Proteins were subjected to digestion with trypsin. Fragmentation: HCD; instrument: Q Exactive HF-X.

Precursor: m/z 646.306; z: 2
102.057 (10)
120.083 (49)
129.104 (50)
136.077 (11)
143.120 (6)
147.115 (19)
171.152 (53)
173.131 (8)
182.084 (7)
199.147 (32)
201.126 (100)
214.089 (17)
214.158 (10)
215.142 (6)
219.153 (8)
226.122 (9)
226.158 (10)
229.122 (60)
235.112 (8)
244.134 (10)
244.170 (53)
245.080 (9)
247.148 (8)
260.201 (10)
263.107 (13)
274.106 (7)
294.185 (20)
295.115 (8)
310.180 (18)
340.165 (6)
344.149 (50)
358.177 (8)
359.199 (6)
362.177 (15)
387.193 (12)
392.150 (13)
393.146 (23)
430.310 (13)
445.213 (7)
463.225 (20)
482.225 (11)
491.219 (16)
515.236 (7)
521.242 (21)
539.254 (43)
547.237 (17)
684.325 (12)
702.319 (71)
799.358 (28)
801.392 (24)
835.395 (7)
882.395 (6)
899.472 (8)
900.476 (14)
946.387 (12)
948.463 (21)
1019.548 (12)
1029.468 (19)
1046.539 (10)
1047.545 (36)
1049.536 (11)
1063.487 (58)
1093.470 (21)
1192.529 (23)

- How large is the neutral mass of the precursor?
  Take the m/z, subtract 1.00728, multiply what remains by 2, and you get 1290.597 Da.

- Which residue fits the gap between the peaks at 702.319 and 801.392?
  A gap of 99.073 fits valine (V), residue mass 99.068.

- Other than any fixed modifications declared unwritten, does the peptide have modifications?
  No reportable modification.

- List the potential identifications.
    VEDFVYGGDKY - 0.99

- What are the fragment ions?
  - y1, 182.08
- y2, 310.18
- y5, 539.25
- y6, 702.32
- y7, 801.39
- y8, 948.46
- y9, 1063.49
- y10, 1192.53
- b2, 229.12
- b3, 344.15
- b4, 491.22
- y5-18, 521.24
- a2, 201.13
- a4, 463.23
- FV-28 internal, 219.15
- DF-28 internal, 235.11
- DK internal, 244.13
- ED internal, 245.08
- FV internal, 247.15
- DF internal, 263.11
- GGDK internal, 358.18
- DFV internal, 362.18
- EDF internal, 392.15
- YGGD internal, 393.15
- immonium E, 102.06
- immonium F, 120.08
- immonium Y, 136.08